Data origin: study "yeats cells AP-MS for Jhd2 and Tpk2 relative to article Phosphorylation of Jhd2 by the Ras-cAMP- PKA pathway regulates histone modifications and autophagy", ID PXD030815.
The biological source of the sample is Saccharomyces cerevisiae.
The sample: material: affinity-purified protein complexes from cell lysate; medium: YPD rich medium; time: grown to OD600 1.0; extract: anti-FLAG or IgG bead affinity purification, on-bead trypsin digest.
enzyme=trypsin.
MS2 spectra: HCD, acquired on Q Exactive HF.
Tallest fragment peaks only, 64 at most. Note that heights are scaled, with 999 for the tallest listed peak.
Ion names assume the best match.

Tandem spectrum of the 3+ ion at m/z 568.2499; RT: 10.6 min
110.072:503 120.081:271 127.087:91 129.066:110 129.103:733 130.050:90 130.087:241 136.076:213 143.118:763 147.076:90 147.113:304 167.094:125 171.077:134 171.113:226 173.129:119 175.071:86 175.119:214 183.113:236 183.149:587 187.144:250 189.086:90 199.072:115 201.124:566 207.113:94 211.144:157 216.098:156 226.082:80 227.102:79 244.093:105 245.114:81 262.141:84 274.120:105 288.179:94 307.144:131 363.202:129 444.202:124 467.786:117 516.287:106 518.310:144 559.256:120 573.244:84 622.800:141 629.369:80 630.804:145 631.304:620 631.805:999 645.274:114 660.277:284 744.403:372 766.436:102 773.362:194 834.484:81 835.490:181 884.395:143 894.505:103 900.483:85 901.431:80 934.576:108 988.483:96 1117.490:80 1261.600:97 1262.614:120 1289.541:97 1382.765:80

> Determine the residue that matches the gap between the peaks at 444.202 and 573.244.
The difference is 129.042, which corresponds to glutamate (E), residue mass 129.043.

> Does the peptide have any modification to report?
Yes, namely carbamidomethylation on C14.

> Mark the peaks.
H immonium 110.072
y1-18 129.103
y1-17 130.087
a2 143.118
y1 147.113
b2 171.113
y2 307.144
y3 444.202
y9^2+ 559.256
y4 573.244
y11^2+ 645.274
y5 660.277
y6 773.362
y7-17 884.395
y9 1117.490
y11 1289.541

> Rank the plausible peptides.
- AVNEGDSEQLSEHC(cam)K (firm)

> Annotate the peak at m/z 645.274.
The ion at m/z 645.274 is y11^2+, corresponding to the last 11 residues (GDSEQLSEHCK), charge 2+.